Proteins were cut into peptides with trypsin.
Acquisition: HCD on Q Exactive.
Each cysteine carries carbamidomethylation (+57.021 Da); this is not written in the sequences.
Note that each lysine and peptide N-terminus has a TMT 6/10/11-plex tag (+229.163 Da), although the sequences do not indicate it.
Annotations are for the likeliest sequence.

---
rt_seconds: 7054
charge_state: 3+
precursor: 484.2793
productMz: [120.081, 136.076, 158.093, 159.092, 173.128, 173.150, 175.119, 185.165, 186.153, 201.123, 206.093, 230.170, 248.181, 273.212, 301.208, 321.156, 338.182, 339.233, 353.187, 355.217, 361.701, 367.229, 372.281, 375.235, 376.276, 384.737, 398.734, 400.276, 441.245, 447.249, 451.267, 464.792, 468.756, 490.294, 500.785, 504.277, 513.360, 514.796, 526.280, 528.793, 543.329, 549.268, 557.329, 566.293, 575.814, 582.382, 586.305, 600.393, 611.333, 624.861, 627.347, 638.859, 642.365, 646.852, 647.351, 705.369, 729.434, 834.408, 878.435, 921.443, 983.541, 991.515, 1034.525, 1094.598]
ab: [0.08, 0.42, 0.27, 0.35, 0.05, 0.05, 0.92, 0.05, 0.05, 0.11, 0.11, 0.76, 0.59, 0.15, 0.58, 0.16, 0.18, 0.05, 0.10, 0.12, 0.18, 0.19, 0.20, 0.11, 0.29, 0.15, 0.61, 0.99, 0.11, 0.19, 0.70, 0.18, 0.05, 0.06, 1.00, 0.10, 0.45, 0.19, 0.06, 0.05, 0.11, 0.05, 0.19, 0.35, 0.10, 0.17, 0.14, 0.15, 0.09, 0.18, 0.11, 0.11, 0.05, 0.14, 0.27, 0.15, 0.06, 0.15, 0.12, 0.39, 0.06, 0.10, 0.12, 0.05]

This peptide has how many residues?
Number of residues: 10.

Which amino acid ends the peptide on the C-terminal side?
R, arginine.

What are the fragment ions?
175.119 (y1); 338.182 (y2); 451.267 (y3); 566.293 (y4); 361.701 (y5^2); 526.280 (y8^2); 575.814 (y9^2); 301.208 (b1); 400.276 (b2); 513.360 (b3); 600.393 (b4); 729.434 (b5); 500.785 (b7^2); 557.329 (b8^2); 638.859 (b9^2); 158.093 (y1-NH3); 321.156 (y2-NH3); 549.268 (y4-NH3); 705.369 (y5-NH3); 353.187 (y5-NH3^2); 834.408 (y6-NH3); 921.443 (y7-NH3); 1034.525 (y8-NH3); 582.382 (b4-H2O); 983.541 (b7-NH3); 273.212 (a1); 372.281 (a2); 173.128 (int(LS-CO)); 201.123 (int(LS)); 136.076 (imm Y); 230.170 (intact tag)

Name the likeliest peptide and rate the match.
AVLSERDLYR
ID confidence: 99%
Not ruled out: n/a

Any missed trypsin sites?
No cut occurred after R6, so the count is 1.

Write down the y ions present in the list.
y1, y2, y3, y4, y5, y8 and y9.

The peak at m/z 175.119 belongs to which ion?
At m/z 175.119 the ion is y1, which denotes the last residue (R), charge 1+.